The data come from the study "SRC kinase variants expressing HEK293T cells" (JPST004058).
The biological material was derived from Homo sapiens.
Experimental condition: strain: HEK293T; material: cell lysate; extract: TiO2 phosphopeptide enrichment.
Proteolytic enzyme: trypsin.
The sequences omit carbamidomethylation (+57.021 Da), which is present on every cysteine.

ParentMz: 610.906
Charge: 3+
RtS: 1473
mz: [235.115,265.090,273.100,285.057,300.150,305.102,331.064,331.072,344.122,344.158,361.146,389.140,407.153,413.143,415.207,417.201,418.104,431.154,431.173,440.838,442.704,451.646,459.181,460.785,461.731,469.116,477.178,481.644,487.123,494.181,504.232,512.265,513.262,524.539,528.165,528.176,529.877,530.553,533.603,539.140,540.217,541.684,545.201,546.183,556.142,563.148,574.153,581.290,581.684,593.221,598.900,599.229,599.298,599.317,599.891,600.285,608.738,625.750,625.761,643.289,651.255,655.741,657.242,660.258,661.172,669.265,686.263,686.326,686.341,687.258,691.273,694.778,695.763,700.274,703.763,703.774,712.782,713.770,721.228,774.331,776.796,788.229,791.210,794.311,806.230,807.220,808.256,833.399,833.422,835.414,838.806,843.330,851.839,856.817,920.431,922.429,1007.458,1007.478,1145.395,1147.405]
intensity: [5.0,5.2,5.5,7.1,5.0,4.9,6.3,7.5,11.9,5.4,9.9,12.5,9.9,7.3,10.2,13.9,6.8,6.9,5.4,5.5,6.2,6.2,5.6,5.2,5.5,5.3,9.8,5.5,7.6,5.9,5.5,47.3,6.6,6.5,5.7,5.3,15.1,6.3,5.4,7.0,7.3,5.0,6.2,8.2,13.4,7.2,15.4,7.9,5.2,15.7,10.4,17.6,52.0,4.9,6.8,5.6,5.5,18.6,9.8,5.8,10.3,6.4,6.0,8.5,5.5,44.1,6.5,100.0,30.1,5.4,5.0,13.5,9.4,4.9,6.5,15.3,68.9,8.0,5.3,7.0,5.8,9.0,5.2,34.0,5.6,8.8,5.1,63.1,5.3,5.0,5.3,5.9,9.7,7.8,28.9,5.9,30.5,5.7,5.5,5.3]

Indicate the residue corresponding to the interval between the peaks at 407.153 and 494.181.
The gap amounts to 87.028; the matching residue is serine (S) at residue mass 87.032.

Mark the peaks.
300.15 [y5++]; 389.14 [b3-H2O+]; 407.15 [b3+]; 415.21 [y3+]; 417.20 [y7++]; 494.18 [b4+]; 504.23 [y9++]; 512.27 [y4+]; 529.88 [y13+++]; 581.29 [y5-H2O+]; 599.30 [y5+]; 625.75 [y10++]; 660.26 [y11-H2O++]; 669.27 [y11++]; 686.33 [y6+]; 703.77 [y12-H2O++]; 712.78 [y12++]; 794.31 [y13++]; 806.23 [b6-H2O+]; 807.22 [b6-NH3+]; 833.40 [y7+]; 920.43 [y8+]; 1007.46 [y9+]; 1145.40 [b9+]

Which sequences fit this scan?
ENYSSY[+79.9663]SSFSSPHMK
Probability correct: 95%